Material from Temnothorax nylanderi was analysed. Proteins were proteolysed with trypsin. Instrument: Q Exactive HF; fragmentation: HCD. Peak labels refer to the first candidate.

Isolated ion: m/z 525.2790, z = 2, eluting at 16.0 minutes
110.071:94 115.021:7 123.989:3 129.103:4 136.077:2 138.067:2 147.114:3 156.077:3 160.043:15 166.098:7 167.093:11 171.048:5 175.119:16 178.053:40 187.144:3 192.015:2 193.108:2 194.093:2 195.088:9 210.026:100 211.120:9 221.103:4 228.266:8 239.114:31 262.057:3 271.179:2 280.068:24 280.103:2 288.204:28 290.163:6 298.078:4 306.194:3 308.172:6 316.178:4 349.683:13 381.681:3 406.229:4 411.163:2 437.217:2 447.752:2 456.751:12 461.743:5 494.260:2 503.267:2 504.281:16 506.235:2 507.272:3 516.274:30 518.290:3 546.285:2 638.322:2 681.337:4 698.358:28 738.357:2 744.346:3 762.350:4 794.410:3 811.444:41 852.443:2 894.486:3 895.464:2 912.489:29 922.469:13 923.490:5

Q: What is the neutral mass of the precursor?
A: It is 1048.543 Da, since (m/z − 1.00728) × 2 gives that value.

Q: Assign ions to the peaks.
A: y1+ 175.12, y2+ 288.20, y4+ 504.28, y5+ 698.36, y5++ 349.68, y6+ 811.44, y6++ 406.23, y7+ 912.49, y7++ 456.75, b2+ 239.11, b4+ 546.29, b6+ 762.35, b6++ 381.68, y2-NH3+ 271.18, y5-NH3+ 681.34, y6-NH3+ 794.41, y7-H2O+ 894.49, y7-NH3+ 895.46, y7-H2O++ 447.75, b2-H2O+ 221.10, b6-H2O+ 744.35, a2+ 211.12, prec-H2O++ 516.27, internal LH[Carbamidomethyl] 308.17, internal H[Carbamidomethyl]SE 411.16, H immonium 110.07

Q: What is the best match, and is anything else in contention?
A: HTLH[Carbamidomethyl]SEIR
Probability: 0.90

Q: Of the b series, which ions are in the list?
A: b2, b4 and b6.

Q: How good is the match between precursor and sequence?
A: The deviation from the calculated m/z of 525.2780 is +2.0 ppm.

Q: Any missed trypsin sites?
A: Missed cleavages: none.

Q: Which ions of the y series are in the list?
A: y1, y2, y4, y5, y6 and y7.